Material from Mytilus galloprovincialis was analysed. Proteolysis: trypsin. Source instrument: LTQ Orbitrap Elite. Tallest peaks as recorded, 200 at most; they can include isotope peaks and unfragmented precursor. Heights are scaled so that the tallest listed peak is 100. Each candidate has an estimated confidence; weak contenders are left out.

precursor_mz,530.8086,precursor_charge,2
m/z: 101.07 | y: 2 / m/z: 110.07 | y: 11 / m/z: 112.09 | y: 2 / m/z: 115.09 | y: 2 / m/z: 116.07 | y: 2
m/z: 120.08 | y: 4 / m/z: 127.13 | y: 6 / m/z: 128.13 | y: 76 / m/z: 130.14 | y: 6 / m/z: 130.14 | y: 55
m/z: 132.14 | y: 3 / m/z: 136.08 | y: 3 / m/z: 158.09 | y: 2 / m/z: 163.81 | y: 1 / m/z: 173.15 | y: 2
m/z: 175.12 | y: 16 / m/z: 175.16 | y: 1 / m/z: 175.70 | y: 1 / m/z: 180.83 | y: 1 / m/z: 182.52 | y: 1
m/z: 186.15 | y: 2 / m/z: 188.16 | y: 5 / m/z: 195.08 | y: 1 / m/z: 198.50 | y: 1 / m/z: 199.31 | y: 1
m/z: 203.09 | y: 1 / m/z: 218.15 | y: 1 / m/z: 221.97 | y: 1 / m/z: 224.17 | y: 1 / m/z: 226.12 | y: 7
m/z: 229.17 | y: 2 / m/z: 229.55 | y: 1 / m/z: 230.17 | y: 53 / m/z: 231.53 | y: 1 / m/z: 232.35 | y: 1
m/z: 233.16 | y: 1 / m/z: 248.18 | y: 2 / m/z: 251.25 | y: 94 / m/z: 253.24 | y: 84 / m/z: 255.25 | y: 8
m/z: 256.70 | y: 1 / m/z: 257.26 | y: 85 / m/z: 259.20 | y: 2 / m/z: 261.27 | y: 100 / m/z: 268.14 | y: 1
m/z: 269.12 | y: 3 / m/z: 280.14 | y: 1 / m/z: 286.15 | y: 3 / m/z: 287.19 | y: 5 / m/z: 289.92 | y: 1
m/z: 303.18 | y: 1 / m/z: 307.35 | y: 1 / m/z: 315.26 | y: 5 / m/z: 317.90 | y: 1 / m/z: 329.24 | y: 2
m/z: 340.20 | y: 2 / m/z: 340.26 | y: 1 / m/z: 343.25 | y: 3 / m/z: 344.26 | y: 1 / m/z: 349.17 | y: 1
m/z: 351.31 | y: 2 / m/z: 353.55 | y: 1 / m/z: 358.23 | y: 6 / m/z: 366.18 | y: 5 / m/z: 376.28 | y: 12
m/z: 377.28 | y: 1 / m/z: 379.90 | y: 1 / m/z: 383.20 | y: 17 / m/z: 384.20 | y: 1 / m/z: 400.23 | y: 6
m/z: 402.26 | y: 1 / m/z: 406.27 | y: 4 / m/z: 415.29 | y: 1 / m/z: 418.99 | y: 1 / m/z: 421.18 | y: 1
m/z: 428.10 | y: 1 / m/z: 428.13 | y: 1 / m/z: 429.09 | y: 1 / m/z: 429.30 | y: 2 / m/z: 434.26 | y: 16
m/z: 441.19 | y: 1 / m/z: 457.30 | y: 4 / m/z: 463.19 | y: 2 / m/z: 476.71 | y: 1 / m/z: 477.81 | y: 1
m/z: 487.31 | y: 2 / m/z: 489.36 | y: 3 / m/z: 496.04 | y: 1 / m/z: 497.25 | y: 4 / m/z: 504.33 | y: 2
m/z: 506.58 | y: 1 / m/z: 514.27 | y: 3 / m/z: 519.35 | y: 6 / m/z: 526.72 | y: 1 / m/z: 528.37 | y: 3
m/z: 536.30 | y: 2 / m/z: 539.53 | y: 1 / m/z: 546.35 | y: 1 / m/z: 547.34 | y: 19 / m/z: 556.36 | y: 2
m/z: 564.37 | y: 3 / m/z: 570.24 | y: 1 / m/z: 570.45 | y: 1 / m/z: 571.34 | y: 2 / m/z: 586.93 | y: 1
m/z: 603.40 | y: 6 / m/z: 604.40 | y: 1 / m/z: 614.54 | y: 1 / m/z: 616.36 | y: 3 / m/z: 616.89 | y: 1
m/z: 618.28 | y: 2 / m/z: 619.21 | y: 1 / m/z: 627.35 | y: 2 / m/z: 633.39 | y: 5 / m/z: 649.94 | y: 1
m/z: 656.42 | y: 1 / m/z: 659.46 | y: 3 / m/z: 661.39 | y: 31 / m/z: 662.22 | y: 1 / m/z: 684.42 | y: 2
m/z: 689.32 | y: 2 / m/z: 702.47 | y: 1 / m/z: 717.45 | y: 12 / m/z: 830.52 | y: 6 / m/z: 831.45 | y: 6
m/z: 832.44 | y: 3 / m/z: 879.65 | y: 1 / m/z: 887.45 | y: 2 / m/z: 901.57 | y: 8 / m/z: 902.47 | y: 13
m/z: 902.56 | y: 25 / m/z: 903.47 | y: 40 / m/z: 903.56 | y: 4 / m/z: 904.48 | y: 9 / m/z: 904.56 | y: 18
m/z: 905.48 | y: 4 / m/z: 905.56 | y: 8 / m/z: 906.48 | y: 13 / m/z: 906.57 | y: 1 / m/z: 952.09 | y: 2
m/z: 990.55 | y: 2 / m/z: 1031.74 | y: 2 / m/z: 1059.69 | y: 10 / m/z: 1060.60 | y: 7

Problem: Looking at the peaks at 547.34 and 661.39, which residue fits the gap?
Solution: The gap equals 114.05 and corresponds to asparagine (N), which has a residue mass of 114.04.

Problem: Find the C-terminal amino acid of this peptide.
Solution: Arginine, symbol R.

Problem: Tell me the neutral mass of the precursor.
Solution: 1059.603 Da, calculated as (m/z − 1.00728) × 2.

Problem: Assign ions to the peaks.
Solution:
- immonium Q, 101.07
- immonium R-NH3, 112.09
- immonium F, 120.08
- reporter, 127.13
- reporter, 128.13
- reporter, 130.14
- reporter, 130.14
- y1-NH3, 158.09
- y1, 175.12
- cleaved tag, 230.17
- a1, 259.20
- y2-NH3, 286.15
- b1, 287.19
- y2, 303.18
- y3-NH3, 383.20
- y3-NH3 13C, 384.20
- y3, 400.23
- a2, 406.27
- b2, 434.26
- y4-NH3, 497.25
- y4, 514.27
- a3, 519.35
- b3, 547.34
- y5, 627.35
- a4, 633.39
- b4, 661.39

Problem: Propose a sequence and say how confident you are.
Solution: (tmt)-GFINPQR
ID confidence: 0.99

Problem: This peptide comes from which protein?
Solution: glutamine--fructose-6-phosphate transaminase (isomerizing) (MGAL_10B021185, A0A8B6EZL0), residues 82 to 88.

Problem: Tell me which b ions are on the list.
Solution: b1, b2, b3 and b4.

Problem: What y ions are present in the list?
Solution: y1, y2, y3, y4 and y5.

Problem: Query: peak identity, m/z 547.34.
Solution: Ion: b3. m/z: 547.34. Corresponds to the first 3 residues (GFI), charge 1+.